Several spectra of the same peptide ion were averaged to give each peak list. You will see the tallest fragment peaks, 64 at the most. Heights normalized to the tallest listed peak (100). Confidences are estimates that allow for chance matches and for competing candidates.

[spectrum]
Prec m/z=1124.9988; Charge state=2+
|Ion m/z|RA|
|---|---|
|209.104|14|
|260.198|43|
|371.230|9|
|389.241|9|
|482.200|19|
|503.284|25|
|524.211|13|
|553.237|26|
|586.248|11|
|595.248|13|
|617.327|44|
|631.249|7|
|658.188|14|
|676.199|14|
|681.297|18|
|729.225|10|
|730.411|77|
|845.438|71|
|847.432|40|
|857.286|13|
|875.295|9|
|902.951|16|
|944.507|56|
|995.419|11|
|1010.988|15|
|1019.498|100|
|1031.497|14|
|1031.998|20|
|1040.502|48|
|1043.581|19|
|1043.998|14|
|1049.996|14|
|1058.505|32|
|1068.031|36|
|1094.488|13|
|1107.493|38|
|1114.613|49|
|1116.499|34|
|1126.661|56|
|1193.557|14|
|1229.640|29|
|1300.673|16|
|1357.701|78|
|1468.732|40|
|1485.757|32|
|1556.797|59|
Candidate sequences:
1) MS[+79.9663]EQHAQGADAVVDLNNELK (prob. 99%)
Mods: phosphorylation on S2 | Calculated mass: 2247.9831 Da | Matched intensity: 56% | Bond coverage: 15 of 19 | From protein: Lysine--tRNA ligase (lysS, P0A8N3) | Location: 1-20 | Taxon: Escherichia coli | Residues whose order the peaks leave open: M1-Q4, L19-K20
Ions assigned: y2 at 260.198, y3 at 389.241, y4 at 503.284, y5 at 617.327, y6 at 730.411, y7 at 845.438, y8 at 944.507, y9 at 1043.581, y10 at 1114.613, y11 at 1229.640, y12 at 1300.673, y13 at 1357.701, y14 at 1485.757, y15 at 1556.797, y16^2 at 847.432, y3-H2O at 371.230, y14-NH3 at 1468.732, y17-NH3^2 at 902.951, precursor-NH3^2 at 1116.499, HA internal at 209.104

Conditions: Organism of origin: Escherichia coli. The fragmentation method was HCD.